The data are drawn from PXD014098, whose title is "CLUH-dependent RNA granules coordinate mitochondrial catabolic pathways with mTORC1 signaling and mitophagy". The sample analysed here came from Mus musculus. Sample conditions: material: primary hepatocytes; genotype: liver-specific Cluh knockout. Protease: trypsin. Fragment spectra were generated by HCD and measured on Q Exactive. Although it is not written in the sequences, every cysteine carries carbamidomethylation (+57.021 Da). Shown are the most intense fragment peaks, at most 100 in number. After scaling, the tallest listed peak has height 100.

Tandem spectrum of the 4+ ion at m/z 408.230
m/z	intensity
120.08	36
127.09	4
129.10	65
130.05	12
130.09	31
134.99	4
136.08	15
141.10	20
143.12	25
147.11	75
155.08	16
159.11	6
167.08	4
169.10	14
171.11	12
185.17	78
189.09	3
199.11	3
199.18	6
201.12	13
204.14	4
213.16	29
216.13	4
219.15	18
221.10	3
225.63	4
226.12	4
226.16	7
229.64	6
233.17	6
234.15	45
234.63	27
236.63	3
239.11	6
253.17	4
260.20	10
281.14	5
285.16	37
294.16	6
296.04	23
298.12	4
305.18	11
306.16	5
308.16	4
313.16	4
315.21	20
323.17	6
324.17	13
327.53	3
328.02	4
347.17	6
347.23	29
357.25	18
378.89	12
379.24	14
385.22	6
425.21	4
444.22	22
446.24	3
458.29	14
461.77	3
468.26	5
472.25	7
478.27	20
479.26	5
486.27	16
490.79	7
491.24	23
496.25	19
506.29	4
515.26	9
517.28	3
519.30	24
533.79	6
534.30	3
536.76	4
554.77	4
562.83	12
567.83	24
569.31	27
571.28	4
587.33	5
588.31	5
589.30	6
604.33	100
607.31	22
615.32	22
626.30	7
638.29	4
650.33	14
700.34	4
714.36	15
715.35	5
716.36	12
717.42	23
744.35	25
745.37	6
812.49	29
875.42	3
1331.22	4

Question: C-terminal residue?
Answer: K (lysine).

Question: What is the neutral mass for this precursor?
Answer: 1628.891 Da [(m/z − 1.00728) × 4].

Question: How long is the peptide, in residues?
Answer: Peptide length = 16 residues.

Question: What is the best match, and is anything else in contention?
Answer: SVHTAPGPAPKEPTIK (99%)

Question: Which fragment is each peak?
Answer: 147.11 y1, 260.20 y2, 458.29 y4, 812.49 y7, 490.79 y9++, 327.53 y9+++, 519.30 y10++, 567.83 y11++, 378.89 y11+++, 324.17 b3, 425.21 b4, 496.25 b5, 650.33 b7, 129.10 y1-H2O, 130.09 y1-NH3, 169.10 b2-H2O, 306.16 b3-H2O, 159.11 a2, 468.26 a5, 226.12 APG internal, 323.17 APGP internal
Probable second peptide in the scan: VLLGETGK, charge 2, m/z 408.74; its peaks: 204.14 y2, 213.16 b2, 305.18 y3, 491.24 y5, 604.33 y6, 717.42 y7